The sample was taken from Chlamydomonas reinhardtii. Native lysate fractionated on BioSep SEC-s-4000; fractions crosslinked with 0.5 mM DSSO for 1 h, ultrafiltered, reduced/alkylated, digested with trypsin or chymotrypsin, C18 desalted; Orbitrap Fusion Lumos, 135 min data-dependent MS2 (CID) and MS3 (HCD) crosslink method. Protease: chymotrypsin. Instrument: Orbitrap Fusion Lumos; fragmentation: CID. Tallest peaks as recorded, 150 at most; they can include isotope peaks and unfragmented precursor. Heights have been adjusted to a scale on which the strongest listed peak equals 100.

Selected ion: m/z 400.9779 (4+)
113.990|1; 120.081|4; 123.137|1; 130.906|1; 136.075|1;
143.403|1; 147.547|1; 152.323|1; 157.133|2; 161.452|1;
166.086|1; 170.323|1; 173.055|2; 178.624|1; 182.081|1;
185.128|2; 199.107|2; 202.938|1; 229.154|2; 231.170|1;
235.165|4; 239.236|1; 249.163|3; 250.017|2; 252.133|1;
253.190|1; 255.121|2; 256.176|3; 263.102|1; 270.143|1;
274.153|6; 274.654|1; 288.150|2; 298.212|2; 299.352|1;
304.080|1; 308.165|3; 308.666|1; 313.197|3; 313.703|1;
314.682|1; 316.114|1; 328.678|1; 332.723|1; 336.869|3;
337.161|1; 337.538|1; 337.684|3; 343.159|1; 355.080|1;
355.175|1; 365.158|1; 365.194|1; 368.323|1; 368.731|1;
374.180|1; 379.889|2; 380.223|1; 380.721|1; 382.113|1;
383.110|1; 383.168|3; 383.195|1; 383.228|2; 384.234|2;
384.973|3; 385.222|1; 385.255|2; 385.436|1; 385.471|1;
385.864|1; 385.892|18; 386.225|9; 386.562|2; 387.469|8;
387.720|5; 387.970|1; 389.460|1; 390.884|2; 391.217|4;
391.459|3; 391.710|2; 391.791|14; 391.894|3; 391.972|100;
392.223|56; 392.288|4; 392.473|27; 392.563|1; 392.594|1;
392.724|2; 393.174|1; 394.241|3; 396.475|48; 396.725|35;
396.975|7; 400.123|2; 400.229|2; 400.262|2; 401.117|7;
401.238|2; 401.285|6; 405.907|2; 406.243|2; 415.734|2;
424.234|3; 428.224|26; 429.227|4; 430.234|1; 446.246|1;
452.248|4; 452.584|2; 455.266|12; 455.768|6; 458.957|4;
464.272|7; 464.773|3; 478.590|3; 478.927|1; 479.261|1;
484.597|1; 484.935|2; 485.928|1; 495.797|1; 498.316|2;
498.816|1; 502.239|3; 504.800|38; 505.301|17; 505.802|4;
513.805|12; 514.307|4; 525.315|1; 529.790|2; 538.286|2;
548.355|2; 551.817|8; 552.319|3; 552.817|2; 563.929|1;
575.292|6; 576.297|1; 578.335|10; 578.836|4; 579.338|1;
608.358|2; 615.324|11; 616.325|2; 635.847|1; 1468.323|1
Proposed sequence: RVGDFVRLDGTRPL 99%
Modifications: none | Formula: C70H117N23O20 | Precursor mass error: -1.3 ppm | Explained intensity: 39% | Backbone bonds with an ion: 9 of 13 | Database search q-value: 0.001 | Source protein: Small ribosomal subunit protein uS17c (CHLRE_02g118950v5, A8JGS2) | Protein positions: 76-89 | Protein's organism: Chlamydomonas reinhardtii | Precursor neutral mass: 1599.882 Da | Order taken from the database: R1-V2, L8-D9, G10-T11, P13-L14
Labelled peaks: 229.154 y2, 385.255 y3, 464.272 y8^2, 513.805 y9^2, 391.894 y10^3, 256.176 b2, 313.197 b3, 428.224 b4, 575.292 b5, 288.150 b5^2, 337.684 b6^2, 415.734 b7^2, 529.790 b9^2, 525.315 y5-H2O, 455.266 y8-H2O^2, 504.800 y9-H2O^2, 578.335 y10-H2O^2, 635.847 y11-H2O^2, 120.081 b2-NH3^2, 328.678 b6-H2O^2, 400.229 a4, 396.475 precursor-H2O^4, 385.222 int RLD, 396.725 precursor-H2O^4+i, 396.975 precursor-H2O^4+2i, 429.227 b4+i, 430.234 b4+2i, 455.768 y8-H2O^2+i, 464.773 y8^2+i, 505.301 y9-H2O^2+i, 505.802 y9-H2O^2+2i, 514.307 y9^2+i, 576.297 b5+i, 578.836 y10-H2O^2+i, 579.338 y10-H2O^2+2i